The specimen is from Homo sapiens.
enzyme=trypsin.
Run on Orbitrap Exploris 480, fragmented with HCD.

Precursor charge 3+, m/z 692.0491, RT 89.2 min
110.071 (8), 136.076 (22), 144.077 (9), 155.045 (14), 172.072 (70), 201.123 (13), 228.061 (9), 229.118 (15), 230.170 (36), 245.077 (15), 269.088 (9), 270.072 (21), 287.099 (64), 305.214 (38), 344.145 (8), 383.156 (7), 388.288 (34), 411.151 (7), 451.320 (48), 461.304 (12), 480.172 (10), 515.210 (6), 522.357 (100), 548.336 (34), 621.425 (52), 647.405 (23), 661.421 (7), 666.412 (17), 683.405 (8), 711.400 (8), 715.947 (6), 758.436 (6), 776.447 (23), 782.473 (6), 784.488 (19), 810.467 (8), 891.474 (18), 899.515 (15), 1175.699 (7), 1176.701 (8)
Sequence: NGDLDEVK(+304.21)DYVAK(+304.21) (prob. 0.99)
Theoretical neutral mass: 2073.1239 Da | Cleavages seen: 10 of 12 | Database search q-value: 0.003 | Protein match: Myotrophin (MTPN, P58546) | Position in protein: 12-24 | Taxon: Homo sapiens
Ion assignments:
136.076	imm Y
144.077	a2
155.045	b2-NH3
172.072	b2
201.123	internal-DL-CO
229.118	internal-DL
245.077	internal-DE
269.088	b3-H2O
270.072	b3-NH3
287.099	b3
305.214	tag ion
344.145	internal-DLD
383.156	b4-NH3
451.320	y1
515.210	b5
522.357	y2
548.336	internal-K(+304.21)D
621.425	y3
647.405	internal-VK(+304.21)D
661.421	internal-EVK(+304.21)
666.412	y6^2+
711.400	internal-K(+304.21)DY
715.947	y7^2+
776.447	internal-DEVK(+304.21)
784.488	y4
810.467	internal-VK(+304.21)DY
899.515	y5